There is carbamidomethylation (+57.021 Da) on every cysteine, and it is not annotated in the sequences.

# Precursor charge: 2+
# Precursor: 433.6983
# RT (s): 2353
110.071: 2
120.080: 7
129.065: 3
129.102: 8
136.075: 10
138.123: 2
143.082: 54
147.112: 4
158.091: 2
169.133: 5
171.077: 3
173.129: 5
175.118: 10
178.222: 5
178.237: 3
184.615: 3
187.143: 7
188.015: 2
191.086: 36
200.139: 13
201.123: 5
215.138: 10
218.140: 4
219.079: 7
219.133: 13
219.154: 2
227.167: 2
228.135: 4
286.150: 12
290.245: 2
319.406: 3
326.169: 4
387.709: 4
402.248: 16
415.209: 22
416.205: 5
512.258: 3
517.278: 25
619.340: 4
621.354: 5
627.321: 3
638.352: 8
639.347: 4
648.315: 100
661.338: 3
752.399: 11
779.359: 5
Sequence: SMMDNIR, firm
PTMs: none
Molecular formula: C33H59N11O12S2
Calculated mass: 865.3786 Da
Explained intensity: 46%
Taxon: Mus musculus
Observed mass: 865.382 Da
Order not fixed by the main ion series: N5-I6
Fragment annotation: y1-NH3 (158.091) | y1 (175.118) | a2 (191.086) | int(NI-CO) (200.139) | b2 (219.079) | int(NI) (228.135) | y3 (402.248) | y4 (517.278) | y5 (648.315) | y6 (779.359)

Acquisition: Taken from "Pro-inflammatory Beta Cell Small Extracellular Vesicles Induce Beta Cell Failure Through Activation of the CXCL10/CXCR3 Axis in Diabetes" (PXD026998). The biological material was derived from Mus musculus. Recorded for this sample: strain: MIN6; material: small extracellular vesicles from beta cells. Digestion of the proteins employed trypsin. Spectra were recorded on Orbitrap Fusion Lumos using HCD fragmentation.